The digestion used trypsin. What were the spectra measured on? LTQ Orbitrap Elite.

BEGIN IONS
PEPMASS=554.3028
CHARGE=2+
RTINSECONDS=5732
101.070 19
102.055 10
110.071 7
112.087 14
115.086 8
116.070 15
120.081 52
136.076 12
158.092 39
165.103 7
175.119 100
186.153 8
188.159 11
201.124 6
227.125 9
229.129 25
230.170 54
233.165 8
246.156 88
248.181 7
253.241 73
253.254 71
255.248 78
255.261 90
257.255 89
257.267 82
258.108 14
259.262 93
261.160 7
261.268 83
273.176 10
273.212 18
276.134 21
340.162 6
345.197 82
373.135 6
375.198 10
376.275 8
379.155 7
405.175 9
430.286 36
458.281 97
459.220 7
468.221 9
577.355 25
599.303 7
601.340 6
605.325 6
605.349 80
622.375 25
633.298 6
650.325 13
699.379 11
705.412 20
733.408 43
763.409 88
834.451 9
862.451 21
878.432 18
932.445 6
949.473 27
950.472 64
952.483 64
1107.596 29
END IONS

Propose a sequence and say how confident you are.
{"(+229.16)-DLFQEAR": "99%"}

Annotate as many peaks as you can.
101.070 is imm Q | 102.055 is imm E | 112.087 is imm R-NH3 | 120.081 is imm F | 158.092 is y1-NH3 | 175.119 is y1 | 229.129 is y2-NH3 | 230.170 is intact tag | 246.156 is y2 | 345.197 is b1 | 375.198 is y3 | 405.175 is int(FQE) | 430.286 is a2 | 458.281 is b2 | 577.355 is a3 | 605.349 is b3 | 633.298 is y5-NH3 | 650.325 is y5 | 705.412 is a4 | 733.408 is b4 | 763.409 is y6 | 834.451 is a5 | 862.451 is b5 | 1107.596 is p